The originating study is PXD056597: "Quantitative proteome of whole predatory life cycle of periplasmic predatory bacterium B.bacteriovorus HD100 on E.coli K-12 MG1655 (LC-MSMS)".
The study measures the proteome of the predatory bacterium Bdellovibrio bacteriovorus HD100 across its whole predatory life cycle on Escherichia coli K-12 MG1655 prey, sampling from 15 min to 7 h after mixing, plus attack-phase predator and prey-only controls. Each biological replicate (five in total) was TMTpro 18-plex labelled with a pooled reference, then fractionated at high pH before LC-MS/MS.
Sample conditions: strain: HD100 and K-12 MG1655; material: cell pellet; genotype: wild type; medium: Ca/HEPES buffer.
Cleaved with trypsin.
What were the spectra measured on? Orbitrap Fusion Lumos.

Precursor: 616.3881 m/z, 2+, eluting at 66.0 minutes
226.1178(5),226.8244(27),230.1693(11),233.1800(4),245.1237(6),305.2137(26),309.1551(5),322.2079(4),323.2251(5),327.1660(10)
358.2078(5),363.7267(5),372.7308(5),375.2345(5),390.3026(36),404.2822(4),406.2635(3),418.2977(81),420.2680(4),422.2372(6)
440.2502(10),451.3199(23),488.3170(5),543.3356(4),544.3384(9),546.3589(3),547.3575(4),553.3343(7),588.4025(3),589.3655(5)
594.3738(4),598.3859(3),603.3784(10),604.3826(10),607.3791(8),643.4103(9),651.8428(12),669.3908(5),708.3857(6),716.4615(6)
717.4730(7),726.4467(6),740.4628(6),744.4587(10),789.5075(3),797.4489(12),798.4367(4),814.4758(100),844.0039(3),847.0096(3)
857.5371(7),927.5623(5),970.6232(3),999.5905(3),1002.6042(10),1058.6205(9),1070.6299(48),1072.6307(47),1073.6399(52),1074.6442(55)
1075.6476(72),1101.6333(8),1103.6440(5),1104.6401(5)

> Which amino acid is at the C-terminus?
R (arginine).

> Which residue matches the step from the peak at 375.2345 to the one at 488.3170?
The peaks are 113.0825 apart, matching leucine or isoleucine (L/I) with residue mass 113.0841.

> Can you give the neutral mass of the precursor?
1230.762 Da, i.e. (m/z − 1.00728) × 2.

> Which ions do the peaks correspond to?
245.12 = y2-NH3, 305.21 = intact tag, 309.16 = int PQT-H2O, 327.17 = int PQT, 358.21 = y3-NH3, 375.23 = y3, 390.30 = a1, 418.30 = b1, 440.25 = int PQTI, 488.32 = y4, 553.33 = int PQTIL, 589.37 = y5, 607.38 = precursor-H2O++, 643.41 = b3, 716.46 = a4, 726.45 = b4-H2O, 744.46 = b4, 797.45 = y7-NH3, 814.48 = y7, 857.54 = b5, 970.62 = b6

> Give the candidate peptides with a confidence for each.
(+304.21)-IPQTILSR
Certainty: high

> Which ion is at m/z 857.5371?
Ion: b5. m/z: 857.5371. Corresponds to the first 5 residues (IPQTI), charge 1+.

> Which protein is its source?
DNA polymerase III subunit gamma/tau (dnaX, Q6MH32), residues 178 to 185.